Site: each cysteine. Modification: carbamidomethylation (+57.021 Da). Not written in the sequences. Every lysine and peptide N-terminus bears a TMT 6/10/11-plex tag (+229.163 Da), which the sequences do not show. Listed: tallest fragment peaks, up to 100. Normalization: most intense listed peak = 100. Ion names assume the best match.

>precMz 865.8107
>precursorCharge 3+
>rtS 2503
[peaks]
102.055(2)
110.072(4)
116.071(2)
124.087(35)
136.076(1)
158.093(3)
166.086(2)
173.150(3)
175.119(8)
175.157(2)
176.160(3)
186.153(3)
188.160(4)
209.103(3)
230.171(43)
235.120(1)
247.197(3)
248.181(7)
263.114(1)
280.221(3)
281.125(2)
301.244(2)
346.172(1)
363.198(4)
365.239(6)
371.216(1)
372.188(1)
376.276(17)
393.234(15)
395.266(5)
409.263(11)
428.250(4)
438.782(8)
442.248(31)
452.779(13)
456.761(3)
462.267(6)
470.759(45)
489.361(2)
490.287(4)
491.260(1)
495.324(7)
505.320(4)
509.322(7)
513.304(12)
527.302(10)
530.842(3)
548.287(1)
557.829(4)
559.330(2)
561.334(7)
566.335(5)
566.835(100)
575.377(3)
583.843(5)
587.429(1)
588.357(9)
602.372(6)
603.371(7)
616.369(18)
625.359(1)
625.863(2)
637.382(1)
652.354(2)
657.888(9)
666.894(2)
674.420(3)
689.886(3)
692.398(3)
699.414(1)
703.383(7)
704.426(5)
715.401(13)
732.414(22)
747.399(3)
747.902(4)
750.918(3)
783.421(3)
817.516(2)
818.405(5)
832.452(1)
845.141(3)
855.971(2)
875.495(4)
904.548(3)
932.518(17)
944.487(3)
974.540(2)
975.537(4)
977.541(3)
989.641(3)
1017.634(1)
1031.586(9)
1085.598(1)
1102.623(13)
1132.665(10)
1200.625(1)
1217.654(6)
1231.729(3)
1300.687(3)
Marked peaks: y1 +R at 175.12 | y3 +ST at 363.20 | y4 +V at 462.27 | y5 +V at 561.33 | y6 +I at 674.42 | y8 +SN at 875.50 | y9 +G at 932.52 | y10 +V at 1031.59 | y11 +A at 1102.62 | y12 +D at 1217.65 | b1 +K at 587.43 | b3 +TE at 817.52 | b3^2 at 409.26 | b4 +S at 904.55 | b4^2 at 452.78 | b5 +I at 1017.63 | b5^2 at 509.32 | b6 +D at 1132.67 | b6^2 at 566.84 | b7 +V at 1231.73 | b7^2 at 616.37 | b8^2 +M[+15.9949] at 689.89 | b9^2 +D at 747.40 | b11^2 +AV at 832.45 | y1-17 at 158.09 | y3-17 at 346.17 | y11-17 at 1085.60 | y12-17 at 1200.63 | y13-64 at 1300.69 | b6-18^2 at 557.83 | a5 at 989.64 | int. GSNI at 372.19 | immonium E at 102.06 | whole tag at 230.17 | b9^2 iso1 at 747.90
First choice: KTESIDVM[+15.9949]DAVGSNIVVSTR (99%)
Precursor mass error: +4.3 ppm
Share of listed intensity explained: 45%
Bond coverage: 16 of 19
Precursor neutral mass: 2594.410 Da
Order not fixed by the main ion series: T2-E3, S13-N14, S18-T19

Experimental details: Species: Mus musculus. The sample: strain: C57BL/6 background; material: tibialis anterior muscle; health: mixed: healthy and Duchenne muscular dystrophy models; time: 80 weeks of age; multiplexed genotypes: wild type, mdx, mdx52 (3 mice each); fraction: IEF fraction 43. Digested with trypsin. These are HCD spectra acquired on Q Exactive.